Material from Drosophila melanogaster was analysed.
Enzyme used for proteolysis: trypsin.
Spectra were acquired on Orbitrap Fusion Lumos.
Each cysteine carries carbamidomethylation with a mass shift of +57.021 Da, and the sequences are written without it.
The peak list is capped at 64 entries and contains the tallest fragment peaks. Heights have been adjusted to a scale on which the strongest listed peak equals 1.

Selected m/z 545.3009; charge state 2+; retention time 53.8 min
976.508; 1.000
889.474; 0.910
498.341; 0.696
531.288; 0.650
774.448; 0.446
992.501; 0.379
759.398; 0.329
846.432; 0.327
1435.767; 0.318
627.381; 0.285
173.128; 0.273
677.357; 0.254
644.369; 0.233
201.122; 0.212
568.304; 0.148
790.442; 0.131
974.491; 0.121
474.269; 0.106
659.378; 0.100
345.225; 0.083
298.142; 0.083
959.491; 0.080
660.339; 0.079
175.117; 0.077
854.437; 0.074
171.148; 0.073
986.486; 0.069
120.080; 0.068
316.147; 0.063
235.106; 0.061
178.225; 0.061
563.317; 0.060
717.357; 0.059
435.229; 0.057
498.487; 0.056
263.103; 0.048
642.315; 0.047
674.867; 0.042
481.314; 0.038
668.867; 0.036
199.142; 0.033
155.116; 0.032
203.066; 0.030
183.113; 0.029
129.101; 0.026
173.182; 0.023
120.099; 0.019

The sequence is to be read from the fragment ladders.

A precursor at m/z 545.3009 with charge 2+ means a neutral mass of 1088.587 Da.

Reading from the C-terminal end, the y series starts at water plus a proton (19.018):
y1 175.117: +156.099 = R
y 498.341: +323.224 = an open gap
y 627.381: +129.040 = E
y 774.448: +147.067 = F
y 889.474: +115.026 = D
y 976.508: +87.034 = S
Taking the last y ion from MH+ leaves 113.09 = L/I

b ions read from the N-terminal end; the starting point is a proton (1.007):
b2 201.122: +200.115 = possibly L/I + S, or T + V
b3 316.147: +115.025 = D

Sequence with mass gaps: LSDFE[323.224 Da]R. Leu and Ile weigh the same, so both are written L.

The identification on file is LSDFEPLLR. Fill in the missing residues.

- PLL: calculated 323.221, observed 323.224
The whole peptide comes to 1088.587 Da, against 1088.587 measured.

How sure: firm, 99%
Assignments: 120.080: Imm-F | 173.128: a2 | 175.117: y1 | 183.113: b2-H2O | 201.122: b2 | 203.066: internal SD | 235.106: internal DF-CO | 263.103: internal DF | 298.142: b3-H2O | 316.147: b3 | 481.314: y4-NH3 | 498.341: y4 | 627.381: y5 | 774.448: y6 | 889.474: y7 | 976.508: y8